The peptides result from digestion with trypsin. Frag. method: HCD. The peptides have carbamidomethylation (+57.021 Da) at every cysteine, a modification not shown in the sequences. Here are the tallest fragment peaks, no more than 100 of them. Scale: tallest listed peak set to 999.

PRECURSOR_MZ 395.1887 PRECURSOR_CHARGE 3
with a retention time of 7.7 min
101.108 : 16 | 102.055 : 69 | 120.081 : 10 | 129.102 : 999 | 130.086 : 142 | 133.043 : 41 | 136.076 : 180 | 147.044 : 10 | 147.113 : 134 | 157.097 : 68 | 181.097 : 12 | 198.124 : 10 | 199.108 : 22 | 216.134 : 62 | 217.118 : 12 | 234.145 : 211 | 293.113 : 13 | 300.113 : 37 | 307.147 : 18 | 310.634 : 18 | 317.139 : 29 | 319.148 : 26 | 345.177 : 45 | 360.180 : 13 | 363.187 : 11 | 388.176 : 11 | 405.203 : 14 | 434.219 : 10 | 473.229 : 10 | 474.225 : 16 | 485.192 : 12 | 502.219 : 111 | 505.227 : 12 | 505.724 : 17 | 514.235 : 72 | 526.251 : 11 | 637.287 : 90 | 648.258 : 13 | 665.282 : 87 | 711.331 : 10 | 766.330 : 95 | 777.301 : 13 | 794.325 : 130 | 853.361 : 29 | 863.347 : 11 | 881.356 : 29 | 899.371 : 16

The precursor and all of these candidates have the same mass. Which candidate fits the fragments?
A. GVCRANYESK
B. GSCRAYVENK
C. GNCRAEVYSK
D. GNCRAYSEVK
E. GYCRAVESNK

A, namely GVCRANYESK. Totals of matched b and y ions: 9 for A, 1 for B, 3 for C, 1 for D and 1 for E.

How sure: 0.99
Fragment assignments: 101.11 (imm(K)); 102.06 (imm(E)); 129.10 (a2); 130.09 (y1-17); 133.04 (imm(C(cam))); 136.08 (imm(Y)); 147.11 (y1); 157.10 (b2); 216.13 (y2-18); 217.12 (y2-17); 234.15 (y2); 293.11 (internal YE); 317.14 (internal CR); 345.18 (y3-18); 363.19 (y3); 388.18 (internal CRA); 434.22 (y7^2+); 473.23 (b4); 502.22 (internal CRAN); 505.23 (y8-18^2+); 505.72 (y8-17^2+); 514.24 (y8^2+); 526.25 (y4); 711.33 (y6)